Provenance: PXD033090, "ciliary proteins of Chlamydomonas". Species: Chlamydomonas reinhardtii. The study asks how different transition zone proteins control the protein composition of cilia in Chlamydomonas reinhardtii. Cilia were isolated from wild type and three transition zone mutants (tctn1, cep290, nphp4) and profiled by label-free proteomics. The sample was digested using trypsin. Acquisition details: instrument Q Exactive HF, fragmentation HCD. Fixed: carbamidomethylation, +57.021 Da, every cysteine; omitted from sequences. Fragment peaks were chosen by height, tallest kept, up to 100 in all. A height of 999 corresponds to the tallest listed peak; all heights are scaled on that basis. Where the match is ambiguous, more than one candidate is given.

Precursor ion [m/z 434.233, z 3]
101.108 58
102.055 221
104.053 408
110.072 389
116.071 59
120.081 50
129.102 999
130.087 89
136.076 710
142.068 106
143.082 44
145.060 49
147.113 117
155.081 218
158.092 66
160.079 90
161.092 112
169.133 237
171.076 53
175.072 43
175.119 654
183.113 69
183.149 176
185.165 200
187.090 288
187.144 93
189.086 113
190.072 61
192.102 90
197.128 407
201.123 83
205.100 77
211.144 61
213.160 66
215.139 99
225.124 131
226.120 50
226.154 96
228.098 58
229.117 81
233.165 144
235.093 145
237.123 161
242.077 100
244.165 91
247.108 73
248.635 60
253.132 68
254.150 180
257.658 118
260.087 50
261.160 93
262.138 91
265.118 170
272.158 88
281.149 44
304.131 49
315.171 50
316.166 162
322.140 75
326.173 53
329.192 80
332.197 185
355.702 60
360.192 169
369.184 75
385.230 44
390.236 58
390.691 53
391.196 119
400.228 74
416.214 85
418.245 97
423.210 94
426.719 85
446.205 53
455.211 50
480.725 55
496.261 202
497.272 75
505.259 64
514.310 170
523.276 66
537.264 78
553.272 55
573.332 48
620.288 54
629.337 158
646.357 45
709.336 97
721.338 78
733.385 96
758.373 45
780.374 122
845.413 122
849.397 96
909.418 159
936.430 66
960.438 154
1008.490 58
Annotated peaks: y1 = 147.113, y2 = 244.165, y4 = 514.310, y4++ = 257.658, y5 = 629.337, y5++ = 315.171, y6 = 758.373, y7 = 845.413, y7++ = 423.210, y8 = 960.438, y8++ = 480.725, y9++ = 537.264, b5++ = 272.158, y1-H2O = 129.102, y1-NH3 = 130.087, y2-H2O = 226.154, b2-NH3 = 211.144, a1 = 101.108, imm. E = 102.055
Call: KVLDSEDNRPK 90%
Modifications: none; Elemental formula: C54H93N17O20; Matched intensity: 23%; Protein match: Ras-related protein YPTC6 (YPTC6, Q39572); Stretches of unproven order: K1-V2, N8-R9
Another precursor seems to contribute: MMTSGATDDKDK [z=3] - y2 = 262.138, y3 = 390.236, y4 = 505.259, y5 = 620.288, y6 = 721.338, y8 = 849.397, y9 = 936.430